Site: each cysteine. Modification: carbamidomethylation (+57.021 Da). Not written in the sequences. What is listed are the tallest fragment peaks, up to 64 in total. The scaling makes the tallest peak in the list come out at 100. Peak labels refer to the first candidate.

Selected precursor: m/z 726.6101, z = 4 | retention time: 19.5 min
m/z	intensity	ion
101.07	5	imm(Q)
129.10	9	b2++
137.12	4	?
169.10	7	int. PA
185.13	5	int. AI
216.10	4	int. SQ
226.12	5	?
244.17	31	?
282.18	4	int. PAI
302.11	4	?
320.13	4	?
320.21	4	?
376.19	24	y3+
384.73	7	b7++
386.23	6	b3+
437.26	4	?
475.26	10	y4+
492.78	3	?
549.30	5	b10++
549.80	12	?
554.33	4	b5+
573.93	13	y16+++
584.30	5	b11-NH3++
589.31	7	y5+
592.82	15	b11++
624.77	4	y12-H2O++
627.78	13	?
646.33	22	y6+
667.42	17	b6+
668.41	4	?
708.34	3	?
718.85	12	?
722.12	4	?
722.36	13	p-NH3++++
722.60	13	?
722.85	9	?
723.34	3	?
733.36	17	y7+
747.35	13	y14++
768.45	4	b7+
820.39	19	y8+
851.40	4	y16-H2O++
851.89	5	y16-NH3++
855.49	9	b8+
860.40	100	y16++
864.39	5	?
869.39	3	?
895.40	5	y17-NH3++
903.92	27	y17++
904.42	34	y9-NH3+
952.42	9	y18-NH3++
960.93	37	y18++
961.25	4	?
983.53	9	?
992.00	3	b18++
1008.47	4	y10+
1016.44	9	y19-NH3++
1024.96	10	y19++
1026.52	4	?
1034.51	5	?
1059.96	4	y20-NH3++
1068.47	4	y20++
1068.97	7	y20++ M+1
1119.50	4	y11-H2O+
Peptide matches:
- KKEPAITSQNSPEAREESTSSGNVSNR (99%)
Molecular formula: C116H195N39O48
Precursor mass error: +3.3 ppm
Matched intensity: 76%
Bond coverage: 18 of 26
Protein: Transcription elongation factor A protein 1 (TCEA1, P23193)
Protein's organism: Homo sapiens
Precursor neutral mass: 2902.411 Da
Order not fixed by the main ion series: P4-A5, P12-E13, A14-E17, S25-R27

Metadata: The biological material was derived from Homo sapiens. Recorded for this sample: extract: whole proteome; method: triplex SILAC (light/medium/heavy), basic reversed-phase fractionation, Q Exactive; silac mix: light DMSO, medium lenalidomide 1 uM, heavy lenalidomide 10 uM; fraction: 08. Digestion enzyme: trypsin. Fragmented by HCD.